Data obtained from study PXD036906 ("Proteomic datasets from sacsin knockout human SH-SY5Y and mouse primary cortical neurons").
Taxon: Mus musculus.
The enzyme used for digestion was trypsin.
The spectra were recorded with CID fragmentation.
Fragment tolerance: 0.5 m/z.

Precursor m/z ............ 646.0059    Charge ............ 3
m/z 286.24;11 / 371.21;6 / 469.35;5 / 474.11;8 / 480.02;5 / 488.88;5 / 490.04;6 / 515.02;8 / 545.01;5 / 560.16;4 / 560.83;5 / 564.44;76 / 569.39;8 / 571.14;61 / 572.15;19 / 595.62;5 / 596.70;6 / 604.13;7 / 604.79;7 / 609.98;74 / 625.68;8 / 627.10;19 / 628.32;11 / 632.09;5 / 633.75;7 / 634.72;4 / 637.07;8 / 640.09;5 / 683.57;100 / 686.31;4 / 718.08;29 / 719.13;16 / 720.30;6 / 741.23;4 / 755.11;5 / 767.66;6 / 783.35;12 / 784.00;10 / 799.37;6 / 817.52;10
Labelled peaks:
* 474.11 = y4
* 571.14 = y5 +P
* 286.24 = y5^2
* 718.08 = y6 +F
* 817.52 = y7 +V
* 569.39 = y9^2 +C(cam)C(cam)
* 625.68 = y10^2 +L
* 686.31 = b4
* 799.37 = b5 +L
* 609.98 = b8^2 +C(cam)C(cam)V
* 683.57 = b9^2 +F
* 572.15 = y5 13C
* 719.13 = y6 13C
ID: (tmt)-FLPVLC(cam)C(cam)VFPPDSR - 0.99
Modifications: a TMT 6/10/11-plex tag on the N-terminus, carbamidomethylation on C6 and carbamidomethylation on C7; Intensity explained: 58%; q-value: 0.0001; Organism: Mus musculus; Neutral mass: 1934.996 Da; Stretches of unproven order: F1-V4, P11-R14